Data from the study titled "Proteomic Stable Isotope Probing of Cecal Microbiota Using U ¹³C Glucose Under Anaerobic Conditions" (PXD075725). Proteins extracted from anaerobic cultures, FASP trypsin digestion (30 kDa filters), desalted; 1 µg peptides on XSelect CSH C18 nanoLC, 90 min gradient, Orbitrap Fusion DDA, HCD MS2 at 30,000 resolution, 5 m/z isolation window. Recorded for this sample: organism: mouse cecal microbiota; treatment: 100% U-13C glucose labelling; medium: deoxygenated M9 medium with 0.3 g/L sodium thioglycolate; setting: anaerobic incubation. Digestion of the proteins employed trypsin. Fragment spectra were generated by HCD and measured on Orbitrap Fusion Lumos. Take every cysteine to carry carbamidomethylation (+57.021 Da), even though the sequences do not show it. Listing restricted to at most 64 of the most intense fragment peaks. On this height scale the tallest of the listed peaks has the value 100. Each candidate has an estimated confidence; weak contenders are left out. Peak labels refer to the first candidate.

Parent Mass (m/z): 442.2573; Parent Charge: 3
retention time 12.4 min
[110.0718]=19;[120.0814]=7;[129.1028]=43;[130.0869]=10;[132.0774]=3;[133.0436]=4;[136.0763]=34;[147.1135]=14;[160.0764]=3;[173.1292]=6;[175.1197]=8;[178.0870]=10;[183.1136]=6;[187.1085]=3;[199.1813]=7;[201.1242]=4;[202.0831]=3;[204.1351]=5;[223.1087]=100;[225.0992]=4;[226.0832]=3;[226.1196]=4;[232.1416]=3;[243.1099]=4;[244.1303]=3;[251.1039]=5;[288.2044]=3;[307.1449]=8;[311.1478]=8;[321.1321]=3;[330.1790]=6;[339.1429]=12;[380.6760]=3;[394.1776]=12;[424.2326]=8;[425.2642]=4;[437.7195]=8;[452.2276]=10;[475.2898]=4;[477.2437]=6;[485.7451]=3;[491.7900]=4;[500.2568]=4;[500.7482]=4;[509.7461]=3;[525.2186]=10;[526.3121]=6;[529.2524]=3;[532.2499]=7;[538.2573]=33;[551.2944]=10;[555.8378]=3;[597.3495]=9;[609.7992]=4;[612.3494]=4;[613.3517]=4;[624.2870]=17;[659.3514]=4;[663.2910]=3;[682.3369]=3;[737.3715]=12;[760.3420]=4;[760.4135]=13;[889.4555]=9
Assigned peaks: 147.1135 y1 +K; 204.1351 y2 +G; 475.2898 y5 +ASI; 612.3494 y6 +H; 491.7900 y10++; 555.8378 y11++ +K; 613.3517 y12++ +D; 129.1028 y1-H2O; 130.0869 y1-NH3; 187.1085 a2; 110.0718 H immonium
Suggested sequence: VDKTGIVHASIGK (90%)
Molecular formula: C58H101N17O18 | Theoretical neutral mass: 1323.7510 Da | Mass error: -0.7 ppm | Intensity explained: 19% | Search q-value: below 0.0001 | Measured neutral mass: 1323.750 Da | Residues whose order the peaks leave open: T4-V7, A9-I11